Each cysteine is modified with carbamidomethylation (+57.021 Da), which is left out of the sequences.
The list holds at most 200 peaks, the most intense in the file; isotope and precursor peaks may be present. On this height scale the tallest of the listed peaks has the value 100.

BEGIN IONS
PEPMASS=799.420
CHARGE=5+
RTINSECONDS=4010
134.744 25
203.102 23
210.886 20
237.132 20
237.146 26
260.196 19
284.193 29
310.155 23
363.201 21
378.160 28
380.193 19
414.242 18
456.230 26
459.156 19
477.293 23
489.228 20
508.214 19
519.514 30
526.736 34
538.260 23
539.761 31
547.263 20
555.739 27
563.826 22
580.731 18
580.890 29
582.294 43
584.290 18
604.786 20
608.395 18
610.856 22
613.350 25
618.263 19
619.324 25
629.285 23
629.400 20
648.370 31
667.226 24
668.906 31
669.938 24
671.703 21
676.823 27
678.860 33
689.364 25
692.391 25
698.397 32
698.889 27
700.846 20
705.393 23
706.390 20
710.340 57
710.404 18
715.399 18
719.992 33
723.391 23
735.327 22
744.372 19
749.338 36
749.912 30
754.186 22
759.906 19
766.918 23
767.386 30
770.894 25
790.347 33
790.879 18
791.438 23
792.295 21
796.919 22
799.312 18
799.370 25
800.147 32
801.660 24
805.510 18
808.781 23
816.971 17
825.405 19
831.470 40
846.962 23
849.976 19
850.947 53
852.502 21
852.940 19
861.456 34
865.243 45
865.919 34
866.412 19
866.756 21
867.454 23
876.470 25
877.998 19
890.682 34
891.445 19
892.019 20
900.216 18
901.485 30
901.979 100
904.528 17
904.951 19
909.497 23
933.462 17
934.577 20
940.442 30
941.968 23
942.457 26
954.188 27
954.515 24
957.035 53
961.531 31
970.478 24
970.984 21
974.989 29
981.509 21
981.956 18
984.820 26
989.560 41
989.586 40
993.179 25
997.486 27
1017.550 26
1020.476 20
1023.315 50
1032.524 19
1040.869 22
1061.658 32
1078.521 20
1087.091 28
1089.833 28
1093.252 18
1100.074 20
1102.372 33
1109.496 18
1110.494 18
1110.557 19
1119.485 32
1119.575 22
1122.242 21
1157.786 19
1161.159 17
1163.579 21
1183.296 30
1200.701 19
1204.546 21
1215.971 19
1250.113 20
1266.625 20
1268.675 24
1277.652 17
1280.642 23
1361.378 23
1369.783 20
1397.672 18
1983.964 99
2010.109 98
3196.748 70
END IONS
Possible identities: {"VHPDLGVIWVDAHTDINTPLTTTSGNLHGQPVSFLLK": "90%"}
Mods: none
Molecular formula: C181H282N48O54
Theoretical neutral mass: 3992.0796 Da
Share of listed intensity explained: 13%
Bonds covered: 11 of 36
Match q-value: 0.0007
Taxon: Homo sapiens
Neutral mass: 3992.064 Da
Fragment annotation:
- 260.196: y2
- 705.393: y13++
- 957.035: y18++
- 2010.109: y19
- 1277.652: y24++
- 237.132: b2
- 619.324: b6
- 831.470: b8
- 1017.550: b9
- 770.894: b14++
- 941.968: b17++
- 1983.964: b18
- 610.856: y11-H2O++
- 1268.675: y24-H2O++
- 933.462: b17-NH3++
- 1032.524: b19-NH3++

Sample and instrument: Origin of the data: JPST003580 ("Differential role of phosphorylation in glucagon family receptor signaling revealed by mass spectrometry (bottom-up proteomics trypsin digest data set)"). The analysed material came from Homo sapiens. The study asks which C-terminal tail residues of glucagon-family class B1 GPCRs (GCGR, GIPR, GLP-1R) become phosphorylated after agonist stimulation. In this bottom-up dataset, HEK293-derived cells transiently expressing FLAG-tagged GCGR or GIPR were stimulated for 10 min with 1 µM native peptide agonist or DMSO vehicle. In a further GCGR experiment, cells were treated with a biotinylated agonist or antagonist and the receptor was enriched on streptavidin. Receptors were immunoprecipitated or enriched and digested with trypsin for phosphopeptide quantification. Conditions of this sample: strain: FreeStyle 293-F; material: cells; treatment: vehicle (DMSO); time: 10 min. Peptides were generated by digestion with trypsin.